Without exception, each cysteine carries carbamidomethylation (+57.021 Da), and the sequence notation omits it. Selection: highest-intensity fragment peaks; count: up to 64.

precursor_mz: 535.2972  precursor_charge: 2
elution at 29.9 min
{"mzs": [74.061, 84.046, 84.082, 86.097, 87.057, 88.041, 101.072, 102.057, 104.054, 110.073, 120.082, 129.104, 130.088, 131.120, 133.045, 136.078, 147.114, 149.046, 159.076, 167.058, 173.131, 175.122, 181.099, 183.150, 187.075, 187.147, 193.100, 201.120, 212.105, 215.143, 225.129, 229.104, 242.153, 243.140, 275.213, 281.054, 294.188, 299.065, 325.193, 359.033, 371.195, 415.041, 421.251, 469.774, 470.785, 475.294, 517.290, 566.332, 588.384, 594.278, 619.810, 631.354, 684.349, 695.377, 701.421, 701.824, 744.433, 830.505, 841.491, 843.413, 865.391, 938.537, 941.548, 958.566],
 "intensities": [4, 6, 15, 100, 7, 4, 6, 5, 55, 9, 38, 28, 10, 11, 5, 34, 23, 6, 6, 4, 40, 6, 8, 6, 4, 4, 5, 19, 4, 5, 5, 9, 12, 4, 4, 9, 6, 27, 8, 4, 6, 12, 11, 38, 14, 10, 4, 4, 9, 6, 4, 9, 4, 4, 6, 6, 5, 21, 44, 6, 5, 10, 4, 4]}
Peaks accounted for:
ion	m/z
immonium E-H2O	84.05
immonium K-NH3	84.08
immonium L/I	86.10
immonium N	87.06
immonium Q	101.07
immonium E	102.06
immonium M	104.05
y1-H2O	129.10
y1-NH3	130.09
y1	147.11
b2	229.10
int(PIN)	325.19
int(LQE)	371.20
y7++	421.25
y8++	469.77
int(PINLQ)	566.33
y5	631.35
int(PINLQE)	695.38
y6	744.43
y7	841.49
y8	938.54
Assignment: MPPINLQEK
How sure: 0.99
Monoisotopic mass: 1068.5638 Da; Matched intensity: 50%; Backbone bonds with an ion: 5 of 8; Organism: Homo sapiens; Specificity: one end was not made by the enzyme

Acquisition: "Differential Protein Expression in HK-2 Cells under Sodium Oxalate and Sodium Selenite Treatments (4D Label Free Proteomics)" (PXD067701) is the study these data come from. Taxonomy: Homo sapiens. Conditions of this sample: strain: HK-2; material: cells. Peptides were generated by digestion with trypsin. Note that the data were acquired on Q Exactive with HCD fragmentation.